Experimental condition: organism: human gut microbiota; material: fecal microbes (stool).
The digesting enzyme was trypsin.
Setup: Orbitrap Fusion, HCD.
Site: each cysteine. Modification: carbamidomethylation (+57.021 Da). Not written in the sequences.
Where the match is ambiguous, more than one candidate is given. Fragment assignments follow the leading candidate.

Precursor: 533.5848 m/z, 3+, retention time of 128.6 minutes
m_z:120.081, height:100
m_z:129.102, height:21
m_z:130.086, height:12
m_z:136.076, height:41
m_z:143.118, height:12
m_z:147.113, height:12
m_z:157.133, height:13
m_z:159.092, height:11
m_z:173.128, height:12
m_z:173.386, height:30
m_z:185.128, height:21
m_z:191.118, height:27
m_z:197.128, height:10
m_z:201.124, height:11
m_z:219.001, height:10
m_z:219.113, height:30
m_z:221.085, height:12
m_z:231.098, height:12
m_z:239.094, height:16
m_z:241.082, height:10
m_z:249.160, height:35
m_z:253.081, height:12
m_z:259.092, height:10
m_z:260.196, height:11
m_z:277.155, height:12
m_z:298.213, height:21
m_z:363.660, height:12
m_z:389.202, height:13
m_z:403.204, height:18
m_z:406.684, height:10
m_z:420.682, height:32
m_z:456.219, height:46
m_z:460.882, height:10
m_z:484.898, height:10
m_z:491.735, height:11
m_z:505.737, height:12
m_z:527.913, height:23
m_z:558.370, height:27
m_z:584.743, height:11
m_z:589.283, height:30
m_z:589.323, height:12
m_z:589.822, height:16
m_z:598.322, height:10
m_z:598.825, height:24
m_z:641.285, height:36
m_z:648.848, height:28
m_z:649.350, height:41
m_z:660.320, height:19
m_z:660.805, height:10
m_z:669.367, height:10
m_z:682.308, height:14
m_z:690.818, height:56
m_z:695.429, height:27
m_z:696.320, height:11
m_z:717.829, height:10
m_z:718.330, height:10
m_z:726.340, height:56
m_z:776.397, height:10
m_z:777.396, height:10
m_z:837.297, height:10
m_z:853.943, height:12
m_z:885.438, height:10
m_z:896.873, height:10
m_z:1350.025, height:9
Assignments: y4 = 403.20 | y5 = 589.28 | y6 = 660.32 | y10++ = 584.74 | y11++ = 641.29 | y12++ = 690.82 | y12+++ = 460.88 | y13++ = 726.34 | b2 = 219.11 | y12-NH3++ = 682.31 | y13-NH3++ = 717.83 | a2 = 191.12 | prec-NH3+++ = 527.91 | F immonium = 120.08 | W immonium = 159.09 | y13-NH3++ M+1 = 718.33
Top candidate: FAVLQENVAWGNGR, carrying a calcium ion in place of two protons (+37.947 Da) at an undetermined site (90%)